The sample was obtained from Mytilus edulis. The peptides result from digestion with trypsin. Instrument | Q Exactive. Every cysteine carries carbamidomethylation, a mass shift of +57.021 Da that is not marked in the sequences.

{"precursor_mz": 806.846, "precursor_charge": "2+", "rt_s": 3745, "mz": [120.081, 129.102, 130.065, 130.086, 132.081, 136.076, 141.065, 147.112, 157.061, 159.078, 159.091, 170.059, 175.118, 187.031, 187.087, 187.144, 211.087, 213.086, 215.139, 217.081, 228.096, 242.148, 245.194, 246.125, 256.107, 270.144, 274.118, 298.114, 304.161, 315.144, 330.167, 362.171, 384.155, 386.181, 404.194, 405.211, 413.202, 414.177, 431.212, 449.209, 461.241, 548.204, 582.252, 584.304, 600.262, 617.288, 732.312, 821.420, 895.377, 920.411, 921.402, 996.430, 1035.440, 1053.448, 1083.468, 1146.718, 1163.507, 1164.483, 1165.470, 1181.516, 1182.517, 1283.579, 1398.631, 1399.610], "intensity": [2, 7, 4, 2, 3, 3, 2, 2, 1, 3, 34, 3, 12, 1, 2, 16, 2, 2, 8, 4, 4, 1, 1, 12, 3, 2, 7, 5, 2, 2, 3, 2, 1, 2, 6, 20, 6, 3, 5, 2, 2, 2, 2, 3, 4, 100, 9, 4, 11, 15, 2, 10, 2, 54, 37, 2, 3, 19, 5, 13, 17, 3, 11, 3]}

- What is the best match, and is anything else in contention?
  ASSWQGTYDPDTER
Est. probability: 0.99

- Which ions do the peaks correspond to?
  136.076 -> imm(Y), 141.065 -> b2-H2O, 159.078 -> b2, 159.091 -> imm(W), 175.118 -> y1, 213.086 -> int(DP), 217.081 -> int(DT), 228.096 -> b3-H2O, 246.125 -> int(SW-CO), 256.107 -> int(SW-H2O), 274.118 -> int(SW), 304.161 -> y2, 315.144 -> int(WQ), 405.211 -> y3, 414.177 -> b4-H2O, 582.252 -> y10-H2O²⁺, 600.262 -> y5-NH3, 617.288 -> y5, 732.312 -> y6, 895.377 -> y7, 996.430 -> y8, 1035.440 -> y9-H2O, 1053.448 -> y9, 1163.507 -> y10-H2O, 1164.483 -> y10-NH3, 1181.516 -> y10, 1182.517 -> y10 iso1

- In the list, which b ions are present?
  b2.